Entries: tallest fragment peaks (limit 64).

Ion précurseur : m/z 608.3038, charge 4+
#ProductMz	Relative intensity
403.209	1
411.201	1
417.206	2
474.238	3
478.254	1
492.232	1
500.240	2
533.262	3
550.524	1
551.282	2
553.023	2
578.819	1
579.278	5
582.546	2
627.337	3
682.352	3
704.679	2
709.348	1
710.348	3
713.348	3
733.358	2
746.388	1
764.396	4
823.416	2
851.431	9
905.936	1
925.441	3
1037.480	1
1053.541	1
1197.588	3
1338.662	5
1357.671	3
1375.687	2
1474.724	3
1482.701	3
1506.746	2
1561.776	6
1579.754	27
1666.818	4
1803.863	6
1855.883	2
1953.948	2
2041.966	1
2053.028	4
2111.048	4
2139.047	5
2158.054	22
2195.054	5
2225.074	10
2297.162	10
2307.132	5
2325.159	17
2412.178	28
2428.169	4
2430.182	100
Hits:
#1 SGKPEKHSPGSPSTKNERHSPVS (prob. 99%)
Molecular formula: C101H164N34O36
Share of listed intensity explained: 71%
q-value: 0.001
Precursor neutral mass: 2429.186 Da
Residues the ladder does not order: S1-K3, P4-K6, P12-T14, N16-E17, R18-H19, P21-V22
Ion assignments: 2430.18 is prec; 1579.75 is y15; 2158.05 is y20; 2325.16 is b22; 2297.16 is a22; 851.43 is b8; 1561.78 is y15-H2O; 1803.86 is y17; 579.28 is internal PEKHS; 2307.13 is b22-H2O; 1338.66 is y12; 1666.82 is y16; 2111.05 is b20-H2O; 764.40 is b7; 713.35 is y13++; 925.44 is y8; 710.35 is b20+++; 627.34 is b6; 682.35 is y6; 1482.70 is y14; 733.36 is y14-NH3++; 417.21 is b8-H2O++; 1053.54 is y9; 2041.97 is b19; 746.39 is b7-H2O; 478.25 is internal RHSP

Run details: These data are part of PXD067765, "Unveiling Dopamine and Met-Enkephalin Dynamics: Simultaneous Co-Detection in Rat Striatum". organism=Rattus norvegicus. Sample details: material: striatal slice releasate; extract: C18 microbead capture. A protease was not used on the sample before the peptides were measured. Note that the instrument was timsTOF Pro 2.